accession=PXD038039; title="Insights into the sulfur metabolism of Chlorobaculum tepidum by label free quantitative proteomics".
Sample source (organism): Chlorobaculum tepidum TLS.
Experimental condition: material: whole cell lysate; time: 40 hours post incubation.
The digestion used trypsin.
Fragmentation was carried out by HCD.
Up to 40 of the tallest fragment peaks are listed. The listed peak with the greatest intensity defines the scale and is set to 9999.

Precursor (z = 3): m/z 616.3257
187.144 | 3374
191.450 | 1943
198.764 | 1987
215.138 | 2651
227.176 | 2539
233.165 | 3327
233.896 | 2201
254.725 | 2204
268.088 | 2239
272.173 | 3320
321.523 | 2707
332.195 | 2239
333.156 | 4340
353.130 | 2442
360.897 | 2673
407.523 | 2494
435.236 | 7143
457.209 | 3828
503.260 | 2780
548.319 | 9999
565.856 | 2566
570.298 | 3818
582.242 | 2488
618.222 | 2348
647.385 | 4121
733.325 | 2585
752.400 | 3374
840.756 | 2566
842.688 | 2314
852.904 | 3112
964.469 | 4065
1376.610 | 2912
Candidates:
1) MPVEILSIDSDVLYPR, 0.90
Chemical formula: C83H135N19O26S; Calculated monoisotopic mass: 1845.9546 Da; Precursor mass error: +0.3 ppm; Share of listed intensity explained: 39%; Bonds covered: 7 of 15; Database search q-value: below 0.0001; Protein's organism: Chlorobaculum tepidum; Observed mass: 1845.955 Da; Residues the ladder does not order: M1-E4, L6-I8, D9-D11, P15-R16
Peaks accounted for: 272.173 -> y2+, 435.236 -> y3+, 457.209 -> b4+, 548.319 -> y4+, 570.298 -> b5+, 647.385 -> y5+, 752.400 -> b7-H2O+, 964.469 -> y8+